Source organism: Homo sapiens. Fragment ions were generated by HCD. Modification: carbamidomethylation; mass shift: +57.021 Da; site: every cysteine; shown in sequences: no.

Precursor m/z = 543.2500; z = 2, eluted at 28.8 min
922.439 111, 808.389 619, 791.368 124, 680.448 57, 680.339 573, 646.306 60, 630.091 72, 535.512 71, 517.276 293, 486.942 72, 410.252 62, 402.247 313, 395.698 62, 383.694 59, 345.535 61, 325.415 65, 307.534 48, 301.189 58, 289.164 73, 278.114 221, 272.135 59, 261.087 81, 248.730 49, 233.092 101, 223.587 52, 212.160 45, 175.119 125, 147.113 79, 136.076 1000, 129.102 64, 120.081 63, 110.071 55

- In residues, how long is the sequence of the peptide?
  It has 8 residues.

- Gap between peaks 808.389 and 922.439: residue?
  Difference 114.050, in line with asparagine (N) (residue mass 114.043).

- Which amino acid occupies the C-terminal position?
  Residue: arginine (R).

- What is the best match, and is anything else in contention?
  YNQYDLNR [90%]

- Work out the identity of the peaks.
    175.12 y1
  289.16 y2
  402.25 y3
  517.28 y4
  680.34 y5
  808.39 y6
  922.44 y7
  278.11 b2
  272.14 y2-NH3
  791.37 y6-NH3
  395.70 y6-H2O^2+
  261.09 b2-NH3
  136.08 Imm-Y

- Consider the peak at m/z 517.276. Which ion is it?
  The ion observed at m/z 517.276 is y4. It represents the last 4 residues (DLNR), charge 1+.

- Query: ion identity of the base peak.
  The peak at m/z 136.076 comes from Imm-Y, that is, the immonium ion of tyrosine.

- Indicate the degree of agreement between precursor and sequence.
  The m/z should be 543.2542 in theory, so the error is -7.7 ppm.

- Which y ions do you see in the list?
  y1, y2, y3, y4, y5, y6 and y7.